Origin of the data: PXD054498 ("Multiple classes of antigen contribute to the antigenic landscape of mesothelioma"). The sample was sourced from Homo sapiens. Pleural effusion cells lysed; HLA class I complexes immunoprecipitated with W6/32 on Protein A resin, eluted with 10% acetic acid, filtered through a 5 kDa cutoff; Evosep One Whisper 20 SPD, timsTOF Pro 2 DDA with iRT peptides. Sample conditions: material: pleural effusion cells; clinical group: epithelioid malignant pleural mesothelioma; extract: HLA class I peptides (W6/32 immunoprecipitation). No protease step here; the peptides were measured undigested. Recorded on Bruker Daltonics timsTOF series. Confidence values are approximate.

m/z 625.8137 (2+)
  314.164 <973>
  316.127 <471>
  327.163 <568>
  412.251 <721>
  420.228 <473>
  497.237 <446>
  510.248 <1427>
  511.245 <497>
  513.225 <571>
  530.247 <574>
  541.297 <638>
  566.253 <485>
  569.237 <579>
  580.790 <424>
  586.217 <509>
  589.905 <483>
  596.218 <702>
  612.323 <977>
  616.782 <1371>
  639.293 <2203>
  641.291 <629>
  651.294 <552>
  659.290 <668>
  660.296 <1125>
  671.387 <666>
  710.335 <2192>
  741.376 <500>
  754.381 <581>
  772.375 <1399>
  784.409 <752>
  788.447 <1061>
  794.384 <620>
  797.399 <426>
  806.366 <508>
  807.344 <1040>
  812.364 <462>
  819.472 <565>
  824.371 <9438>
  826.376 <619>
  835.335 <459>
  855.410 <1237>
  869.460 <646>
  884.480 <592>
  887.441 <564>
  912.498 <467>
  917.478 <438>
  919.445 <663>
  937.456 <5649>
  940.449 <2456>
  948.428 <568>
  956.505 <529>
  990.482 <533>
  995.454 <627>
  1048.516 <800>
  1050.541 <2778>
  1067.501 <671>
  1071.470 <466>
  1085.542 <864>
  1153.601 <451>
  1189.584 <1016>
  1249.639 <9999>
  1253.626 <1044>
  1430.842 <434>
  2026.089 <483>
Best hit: AEIINAEKSEF
Conf.: secure
PTMs: none
Formula: C55H87N13O20
Calculated mass: 1249.6190 Da
Precursor mass error: -4.9 ppm
Intensity explained: 45%
Backbone bonds with an ion: 9 of 10
Source protein: Protein phosphatase 1M (PPM1M, Q96MI6)
Residues: 74-84
Residues the ladder does not order: A1-E2
Assignments:
  314.164 <973> <b3>
  316.127 <471> <?>
  327.163 <568> <?>
  412.251 <721> <int(IINA)>
  420.228 <473> <?>
  497.237 <446> <?>
  510.248 <1427> <y4>
  511.245 <497> <y4 M+1>
  513.225 <571> <?>
  530.247 <574> <?>
  541.297 <638> <b5>
  566.253 <485> <?>
  569.237 <579> <?>
  580.790 <424> <?>
  586.217 <509> <?>
  589.905 <483> <?>
  596.218 <702> <?>
  612.323 <977> <b6>
  616.782 <1371> <?>
  639.293 <2203> <y5>
  641.291 <629> <?>
  651.294 <552> <?>
  659.290 <668> <?>
  660.296 <1125> <?>
  671.387 <666> <?>
  710.335 <2192> <y6>
  741.376 <500> <b7>
  754.381 <581> <?>
  772.375 <1399> <?>
  784.409 <752> <?>
  788.447 <1061> <?>
  794.384 <620> <?>
  797.399 <426> <?>
  806.366 <508> <y7-H2O>
  807.344 <1040> <y7-NH3>
  812.364 <462> <?>
  819.472 <565> <?>
  824.371 <9438> <y7>
  826.376 <619> <?>
  835.335 <459> <?>
  855.410 <1237> <?>
  869.460 <646> <b8>
  884.480 <592> <?>
  887.441 <564> <?>
  912.498 <467> <?>
  917.478 <438> <?>
  919.445 <663> <y8-H2O>
  937.456 <5649> <y8>
  940.449 <2456> <?>
  948.428 <568> <?>
  956.505 <529> <b9>
  990.482 <533> <?>
  995.454 <627> <?>
  1048.516 <800> <?>
  1050.541 <2778> <y9>
  1067.501 <671> <b10-H2O>
  1071.470 <466> <?>
  1085.542 <864> <b10>
  1153.601 <451> <?>
  1189.584 <1016> <?>
  1249.639 <9999> <?>
  1253.626 <1044> <?>
  1430.842 <434> <?>
  2026.089 <483> <?>